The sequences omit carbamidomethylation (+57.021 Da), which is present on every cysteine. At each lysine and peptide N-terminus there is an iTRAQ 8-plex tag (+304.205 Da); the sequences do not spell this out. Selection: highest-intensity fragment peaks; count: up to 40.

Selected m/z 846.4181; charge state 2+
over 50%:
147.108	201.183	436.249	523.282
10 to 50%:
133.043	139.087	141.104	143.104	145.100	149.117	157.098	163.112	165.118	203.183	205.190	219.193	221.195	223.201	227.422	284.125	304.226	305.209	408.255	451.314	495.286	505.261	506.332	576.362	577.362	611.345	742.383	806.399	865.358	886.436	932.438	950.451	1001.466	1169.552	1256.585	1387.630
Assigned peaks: 451.314 = y1, 611.345 = y2, 742.383 = y3, 886.436 = y5, 1001.466 = y6, 1169.552 = y8, 1256.585 = y9, 436.249 = b1, 523.282 = b2, 806.399 = b5, 950.451 = b7, 932.438 = b7-H2O, 408.255 = a1, 495.286 = a2, 133.043 = C(cam) immonium, 305.209 = tag ion
Possible sequences:
1) MSPADGSMCK (99%)
Molecular formula: C55[13C]14H118N18[15N]2O22S3 | Calculated monoisotopic mass: 1690.8302 Da | Error: -5.1 ppm | Cleavages seen: 7 of 9 | Stretches of unproven order: P3-A4, G6-S7

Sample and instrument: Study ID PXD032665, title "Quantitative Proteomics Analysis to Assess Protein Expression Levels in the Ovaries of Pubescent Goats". The sample under study is from Capra hircus. Recorded for this sample: strain: Anhui white goat; material: ovary; itraq mix: prepubertal and pubertal ovaries. Proteins were proteolysed with trypsin. Instrument = Q Exactive HF.